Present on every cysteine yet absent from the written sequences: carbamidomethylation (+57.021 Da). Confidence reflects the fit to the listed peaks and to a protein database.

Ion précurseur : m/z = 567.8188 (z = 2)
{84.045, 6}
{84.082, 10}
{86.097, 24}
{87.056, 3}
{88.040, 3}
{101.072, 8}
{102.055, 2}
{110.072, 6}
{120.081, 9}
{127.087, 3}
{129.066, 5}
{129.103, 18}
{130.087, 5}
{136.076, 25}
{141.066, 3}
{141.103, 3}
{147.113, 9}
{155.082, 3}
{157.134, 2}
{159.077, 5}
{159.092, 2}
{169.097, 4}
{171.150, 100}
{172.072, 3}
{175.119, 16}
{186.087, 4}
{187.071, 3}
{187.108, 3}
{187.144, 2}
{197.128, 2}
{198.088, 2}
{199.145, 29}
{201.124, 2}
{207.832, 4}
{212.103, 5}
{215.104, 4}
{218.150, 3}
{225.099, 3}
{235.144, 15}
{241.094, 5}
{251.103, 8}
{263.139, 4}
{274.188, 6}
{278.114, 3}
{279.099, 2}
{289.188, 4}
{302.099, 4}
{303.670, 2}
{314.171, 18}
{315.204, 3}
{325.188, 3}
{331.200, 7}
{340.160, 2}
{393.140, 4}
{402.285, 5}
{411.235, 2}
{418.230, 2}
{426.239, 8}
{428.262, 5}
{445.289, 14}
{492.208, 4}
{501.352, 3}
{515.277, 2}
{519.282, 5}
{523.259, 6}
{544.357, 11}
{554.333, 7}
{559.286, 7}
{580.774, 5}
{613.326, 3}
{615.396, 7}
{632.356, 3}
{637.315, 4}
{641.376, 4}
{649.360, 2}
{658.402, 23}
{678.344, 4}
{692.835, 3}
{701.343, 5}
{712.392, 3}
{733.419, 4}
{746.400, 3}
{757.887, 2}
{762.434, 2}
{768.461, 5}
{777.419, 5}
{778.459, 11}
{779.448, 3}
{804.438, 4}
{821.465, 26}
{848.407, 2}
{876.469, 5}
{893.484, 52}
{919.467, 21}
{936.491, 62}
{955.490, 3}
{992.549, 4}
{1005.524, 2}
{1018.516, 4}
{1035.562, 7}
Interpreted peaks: immonium N (87.056), immonium D (88.040), immonium Y (136.076), a2 (171.150), y1 (175.119), VD-28 internal (187.108), b2 (199.145), VD internal (215.104), DY-28 internal (251.103), y2 (274.188), YN internal (278.114), DY internal (279.099), b3 (314.171), DYN internal (393.140), y6(2+) (411.235), y3-17 (428.262), y3 (445.289), VDYN internal (492.208), y4 (544.357), y5-17 (641.376), y5 (658.402), y6-17 (804.438), y6 (821.465), y7-17 (919.467), y7 (936.491), y8 (1035.562)
Sequences that fit:
1. VVDYNVK[+43.0058]VR, probability 0.90
Modified residues: carbamylation on K7 | Elemental formula: C50H83N15O15 | Calculated monoisotopic mass: 1133.6193 Da | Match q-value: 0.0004 | Order taken from the database: none

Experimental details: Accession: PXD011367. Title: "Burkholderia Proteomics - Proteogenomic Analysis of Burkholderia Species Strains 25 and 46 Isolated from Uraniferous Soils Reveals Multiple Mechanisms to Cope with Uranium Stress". The analysed material came from Burkholderia sp. H5.7(2011). Digestion: trypsin. Acquisition instrument: Q Exactive.